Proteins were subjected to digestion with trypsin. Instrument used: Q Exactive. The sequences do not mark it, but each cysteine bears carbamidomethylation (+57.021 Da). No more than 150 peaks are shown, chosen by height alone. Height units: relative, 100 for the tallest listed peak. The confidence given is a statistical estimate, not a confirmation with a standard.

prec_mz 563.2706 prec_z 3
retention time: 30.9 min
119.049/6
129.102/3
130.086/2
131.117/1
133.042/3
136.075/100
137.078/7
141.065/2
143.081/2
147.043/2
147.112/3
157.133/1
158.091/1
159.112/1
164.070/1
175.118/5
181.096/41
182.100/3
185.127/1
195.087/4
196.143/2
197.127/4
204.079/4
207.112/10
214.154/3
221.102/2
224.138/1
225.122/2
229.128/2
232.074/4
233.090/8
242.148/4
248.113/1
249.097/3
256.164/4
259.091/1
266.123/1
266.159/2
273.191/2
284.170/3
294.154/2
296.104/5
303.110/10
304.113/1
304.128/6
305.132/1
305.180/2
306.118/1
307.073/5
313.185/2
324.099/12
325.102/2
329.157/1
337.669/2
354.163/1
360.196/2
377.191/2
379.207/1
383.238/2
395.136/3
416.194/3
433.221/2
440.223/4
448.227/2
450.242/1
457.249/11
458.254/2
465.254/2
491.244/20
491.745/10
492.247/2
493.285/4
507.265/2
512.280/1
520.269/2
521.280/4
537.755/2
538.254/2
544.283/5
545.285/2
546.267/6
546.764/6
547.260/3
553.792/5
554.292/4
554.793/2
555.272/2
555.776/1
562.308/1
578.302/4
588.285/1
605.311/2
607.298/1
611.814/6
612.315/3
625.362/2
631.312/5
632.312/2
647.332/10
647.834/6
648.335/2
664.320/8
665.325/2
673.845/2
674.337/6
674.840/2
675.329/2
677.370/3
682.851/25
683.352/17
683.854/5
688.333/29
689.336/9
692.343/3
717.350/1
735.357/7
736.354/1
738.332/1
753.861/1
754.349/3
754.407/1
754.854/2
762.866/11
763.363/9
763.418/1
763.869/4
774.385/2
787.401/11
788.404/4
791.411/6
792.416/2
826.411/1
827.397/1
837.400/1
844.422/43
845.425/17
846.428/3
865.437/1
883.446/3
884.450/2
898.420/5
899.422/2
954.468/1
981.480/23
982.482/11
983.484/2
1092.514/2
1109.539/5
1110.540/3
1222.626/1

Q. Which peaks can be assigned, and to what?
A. 175.118: y1 +R | 360.196: y3 +GQ | 457.249: y4 +P | 229.128: y4^2 | 544.283: y5 +S | 631.312: y6 +S | 688.333: y7 +G | 787.401: y8 +V | 844.422: y9 +G | 981.480: y10 +H | 491.244: y10^2 | 1109.539: y11 +Q | 555.272: y11^2 | 1222.626: y12 +L | 611.814: y12^2 | 647.332: y13^2 +A | 682.851: y14^2 +A | 762.866: y15^2 +C | 324.099: b2 +YC | 395.136: b3 +A | 158.091: y1-NH3 | 440.223: y4-NH3 | 826.411: y9-H2O | 827.397: y9-NH3 | 1092.514: y11-NH3 | 546.267: y11-H2O^2 | 546.764: y11-NH3^2 | 673.845: y14-H2O^2 | 674.337: y14-NH3^2 | 753.861: y15-H2O^2 | 754.349: y15-NH3^2 | 296.104: a2 | 143.081: int AA | 157.133: int AL-CO | 185.127: int AL | 195.087: int HG | 204.079: int CA-CO | 214.154: int LQ-CO | 232.074: int CA | 242.148: int LQ | 256.164: int AAL | 266.123: int QH | 294.154: int HGV | 303.110: int CAA | 313.185: int ALQ | 379.207: int LQH | 416.194: int CAAL | 450.242: int ALQH | 133.042: imm(C(cam)) | 136.075: imm(Y) | 137.078: imm(Y) 13C | 304.113: int CAA 13C | 325.102: b2 13C | 458.254: y4 13C | 491.745: y10^2 13C | 492.247: y10^2 13C2 | 545.285: y5 13C | 547.260: y11-NH3^2 13C | 555.776: y11^2 13C | 612.315: y12^2 13C | 632.312: y6 13C | 647.834: y13^2 13C | 648.335: y13^2 13C2 | 674.840: y14-NH3^2 13C | 683.352: y14^2 13C | 683.854: y14^2 13C2 | 689.336: y7 13C | 754.854: y15-NH3^2 13C | 763.363: y15^2 13C | 763.869: y15^2 13C2 | 788.404: y8 13C | 845.425: y9 13C | 846.428: y9 13C2 | 982.482: y10 13C | 983.484: y10 13C2 | 1110.540: y11 13C

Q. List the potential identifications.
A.
#1 YCAALQHGVGSSPGQR: very strong

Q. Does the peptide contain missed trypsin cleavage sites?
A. None present.

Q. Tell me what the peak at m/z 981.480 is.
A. Peak m/z 981.480 -> y10: the last 10 residues (HGVGSSPGQR), charge 1+.

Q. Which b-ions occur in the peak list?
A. b2 and b3.